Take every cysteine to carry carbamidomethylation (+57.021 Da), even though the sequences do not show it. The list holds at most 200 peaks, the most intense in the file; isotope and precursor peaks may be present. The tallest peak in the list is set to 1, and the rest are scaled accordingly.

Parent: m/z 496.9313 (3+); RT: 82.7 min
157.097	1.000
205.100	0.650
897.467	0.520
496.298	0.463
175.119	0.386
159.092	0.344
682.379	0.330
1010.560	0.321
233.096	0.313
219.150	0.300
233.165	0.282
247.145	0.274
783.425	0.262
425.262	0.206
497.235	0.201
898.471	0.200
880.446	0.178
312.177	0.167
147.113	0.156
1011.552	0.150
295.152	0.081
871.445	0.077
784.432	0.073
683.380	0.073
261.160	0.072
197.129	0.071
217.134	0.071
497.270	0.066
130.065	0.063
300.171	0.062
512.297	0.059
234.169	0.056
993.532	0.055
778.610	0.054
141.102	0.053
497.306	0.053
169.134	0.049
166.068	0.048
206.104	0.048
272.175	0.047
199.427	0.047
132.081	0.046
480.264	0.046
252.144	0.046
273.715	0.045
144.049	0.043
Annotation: y1 175.119, y2 312.177, y3 425.262, y5 682.379, y6 783.425, y7 897.467, y8 1010.560, b2 233.096, y2-17 295.152, y7-17 880.446, y8-17 993.532, a2 205.100, int(VF-28) 219.150, int(FI-28) 233.165, int(VF) 247.145, int(FI) 261.160, imm(W) 159.092, a2 isotope 206.104, int(FI-28) isotope 234.169, y5 isotope 683.380, y6 isotope 784.432, y7 isotope 898.471
First choice: TMVFINTWAIHR
Est. probability: 99%
Other possibilities: none in contention
Error: +0.9 ppm | Matched intensity: 63% | Bonds covered: 8 of 11 | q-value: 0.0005 | From protein: Cytochrome P450 71A1 (KK1_008782, A0A151TRA0) | Protein's organism: Cajanus cajan | Order not fixed by the main ion series: T1-M2, V3-F4, W8-A9

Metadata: Material from Cajanus cajan was analysed. Experimental condition: material: leaf. Digested with trypsin. Mass spectrometer used: Q Exactive HF.